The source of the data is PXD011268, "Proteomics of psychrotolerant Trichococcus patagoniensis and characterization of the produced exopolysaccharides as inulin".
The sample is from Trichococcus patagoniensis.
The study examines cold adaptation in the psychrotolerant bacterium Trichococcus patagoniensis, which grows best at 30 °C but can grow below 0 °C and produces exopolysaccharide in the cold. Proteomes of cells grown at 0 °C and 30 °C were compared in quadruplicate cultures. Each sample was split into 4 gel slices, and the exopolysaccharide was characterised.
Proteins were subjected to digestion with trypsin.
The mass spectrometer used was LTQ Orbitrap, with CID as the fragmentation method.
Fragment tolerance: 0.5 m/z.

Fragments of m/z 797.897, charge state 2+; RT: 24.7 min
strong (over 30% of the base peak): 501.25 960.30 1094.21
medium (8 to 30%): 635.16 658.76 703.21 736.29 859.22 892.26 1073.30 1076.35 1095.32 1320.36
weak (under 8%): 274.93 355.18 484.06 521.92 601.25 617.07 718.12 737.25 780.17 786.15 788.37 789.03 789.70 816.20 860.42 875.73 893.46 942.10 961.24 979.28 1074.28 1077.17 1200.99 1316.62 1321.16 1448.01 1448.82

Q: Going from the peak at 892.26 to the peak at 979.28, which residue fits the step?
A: For a gap of 87.02, the match is serine (S), with residue mass 87.03.

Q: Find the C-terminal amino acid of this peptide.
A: It is lysine (K).

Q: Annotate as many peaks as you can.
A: 274.93 -> y2 +QK; 501.25 -> y4 +PE; 703.21 -> y6 +SD; 859.22 -> y8 +GV; 960.30 -> y9 +T; 1073.30 -> y10 +L; 601.25 -> y11²⁺ +K; 1316.62 -> y12 +D; 658.76 -> y12²⁺; 521.92 -> b4; 635.16 -> b5 +L; 736.29 -> b6 +T; 892.26 -> b8 +GV; 979.28 -> b9 +S; 1094.21 -> b10 +D; 1320.36 -> b12 +PE; 484.06 -> y4-NH3; 617.07 -> b5-H2O; 718.12 -> b6-H2O; 1076.35 -> b10-H2O; 737.25 -> b6 13C; 860.42 -> y8 13C; 1074.28 -> y10 13C; 1077.17 -> b10-H2O 13C; 1095.32 -> b10 13C

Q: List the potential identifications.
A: FMDKLTGVSDPEQK, secure, 99%

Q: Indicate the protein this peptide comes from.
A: GMP synthase [glutamine-hydrolyzing] (guaA, A0A2T5IMV0), residues 289 to 302.

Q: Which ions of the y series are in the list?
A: y2, y4, y6, y8, y9, y10, y11 and y12.

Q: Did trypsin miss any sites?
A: The peptide has 1, after K4.